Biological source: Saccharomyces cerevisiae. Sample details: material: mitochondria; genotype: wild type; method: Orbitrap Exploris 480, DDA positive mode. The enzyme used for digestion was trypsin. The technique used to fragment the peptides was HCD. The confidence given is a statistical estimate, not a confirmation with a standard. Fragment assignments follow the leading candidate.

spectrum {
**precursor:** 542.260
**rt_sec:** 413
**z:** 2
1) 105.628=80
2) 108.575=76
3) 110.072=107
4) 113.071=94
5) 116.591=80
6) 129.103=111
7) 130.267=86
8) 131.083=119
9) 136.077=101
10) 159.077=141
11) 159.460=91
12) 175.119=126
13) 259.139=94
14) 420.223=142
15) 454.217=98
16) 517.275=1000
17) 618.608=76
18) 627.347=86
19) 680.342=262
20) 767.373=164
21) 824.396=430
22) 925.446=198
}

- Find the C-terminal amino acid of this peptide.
  Arginine, R.

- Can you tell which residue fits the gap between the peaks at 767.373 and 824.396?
  Spacing 57.023 -> glycine (G), residue mass 57.021.

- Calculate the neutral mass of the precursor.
  1082.505 Da, which is the difference m/z − 1.00728 multiplied by 2.

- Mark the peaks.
  y1: 175.119
y4: 420.223
y5: 517.275
y5(2+): 259.139
y6: 680.342
y7: 767.373
y8: 824.396
y9: 925.446
b2: 159.077
y9-H2O(2+): 454.217
a2: 131.083
imm. Y: 136.077

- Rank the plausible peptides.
  ASTGSYPGSTR
Estimated confidence: very high, 99%

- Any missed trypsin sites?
  Zero missed sites.